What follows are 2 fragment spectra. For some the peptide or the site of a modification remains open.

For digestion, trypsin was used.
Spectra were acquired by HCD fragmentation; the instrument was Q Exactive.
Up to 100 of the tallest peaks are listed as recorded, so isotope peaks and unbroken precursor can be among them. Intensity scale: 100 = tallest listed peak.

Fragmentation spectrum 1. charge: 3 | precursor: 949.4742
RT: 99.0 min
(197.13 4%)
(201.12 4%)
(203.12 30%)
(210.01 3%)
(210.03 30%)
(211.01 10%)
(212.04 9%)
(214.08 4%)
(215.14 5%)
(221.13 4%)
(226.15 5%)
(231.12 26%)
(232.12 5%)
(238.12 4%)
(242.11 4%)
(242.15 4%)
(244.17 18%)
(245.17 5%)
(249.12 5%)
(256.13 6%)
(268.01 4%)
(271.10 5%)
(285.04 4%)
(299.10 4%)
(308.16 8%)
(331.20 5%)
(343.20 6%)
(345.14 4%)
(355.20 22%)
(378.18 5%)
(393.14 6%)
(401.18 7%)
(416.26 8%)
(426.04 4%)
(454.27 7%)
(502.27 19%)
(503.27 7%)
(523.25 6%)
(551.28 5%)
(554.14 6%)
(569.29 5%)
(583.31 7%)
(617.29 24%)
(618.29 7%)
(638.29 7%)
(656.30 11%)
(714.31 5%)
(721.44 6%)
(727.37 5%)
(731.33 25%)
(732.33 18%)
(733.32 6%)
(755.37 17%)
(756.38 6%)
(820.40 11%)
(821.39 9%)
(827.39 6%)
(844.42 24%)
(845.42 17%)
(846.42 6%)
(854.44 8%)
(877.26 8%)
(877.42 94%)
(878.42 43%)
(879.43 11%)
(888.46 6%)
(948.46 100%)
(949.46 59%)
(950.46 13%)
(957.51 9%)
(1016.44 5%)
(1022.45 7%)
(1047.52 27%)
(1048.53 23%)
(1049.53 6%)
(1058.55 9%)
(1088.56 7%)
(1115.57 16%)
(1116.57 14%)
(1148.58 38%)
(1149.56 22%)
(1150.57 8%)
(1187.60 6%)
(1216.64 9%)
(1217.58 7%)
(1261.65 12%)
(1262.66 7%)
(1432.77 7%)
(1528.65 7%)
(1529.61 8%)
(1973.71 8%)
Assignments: y_3 +QLR = 416.26; y_7 = 820.40; y_8 +G = 877.42; y_10 +VA = 1047.52; y_11 +T = 1148.58; y_12 +L = 1261.65; b_3 +VDW = 401.18; b_6 +PSA = 656.30; b_7 +V = 755.37; b_8 +V = 854.44; b_6-H2O = 638.29; int PSA = 256.13; int GD(-18.01)GS = 299.10; int PSAV = 355.20; int PSAVV = 454.27; int PSAVVE = 583.31; b_7 M+1 = 756.38; y_7 M+1 = 821.39; y_8 M+1 = 878.42; y_8 M+2 = 879.43; y_10 M+1 = 1048.53; y_10 M+2 = 1049.53; y_12 M+1 = 1262.66
Match: VDWPSAVVEGGSSGSGLLTVAGD(-18.01)GSYQLR - 30%; alternatively VDWPSAVVEGGSSGSGLLTVAGDGS(-18.01)YQLR - 10%

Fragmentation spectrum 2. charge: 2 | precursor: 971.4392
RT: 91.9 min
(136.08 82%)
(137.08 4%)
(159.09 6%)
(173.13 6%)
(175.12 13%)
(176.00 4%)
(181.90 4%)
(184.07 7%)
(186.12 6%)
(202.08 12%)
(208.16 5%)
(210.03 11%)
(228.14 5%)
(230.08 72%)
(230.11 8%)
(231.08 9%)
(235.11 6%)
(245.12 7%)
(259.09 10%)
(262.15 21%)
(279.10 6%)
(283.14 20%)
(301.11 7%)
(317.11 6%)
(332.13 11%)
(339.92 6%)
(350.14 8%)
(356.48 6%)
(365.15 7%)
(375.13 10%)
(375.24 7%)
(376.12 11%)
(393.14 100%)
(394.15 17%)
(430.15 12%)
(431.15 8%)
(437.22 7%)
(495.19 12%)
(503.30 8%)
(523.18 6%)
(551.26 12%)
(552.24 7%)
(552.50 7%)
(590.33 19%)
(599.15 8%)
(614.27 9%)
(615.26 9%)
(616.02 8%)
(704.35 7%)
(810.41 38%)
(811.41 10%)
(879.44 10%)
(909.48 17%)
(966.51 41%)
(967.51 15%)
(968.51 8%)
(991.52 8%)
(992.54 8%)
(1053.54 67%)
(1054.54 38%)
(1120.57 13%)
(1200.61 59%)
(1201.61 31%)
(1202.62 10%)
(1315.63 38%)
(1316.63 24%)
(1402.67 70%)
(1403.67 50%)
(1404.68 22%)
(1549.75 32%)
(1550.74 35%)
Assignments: -
Match: unidentified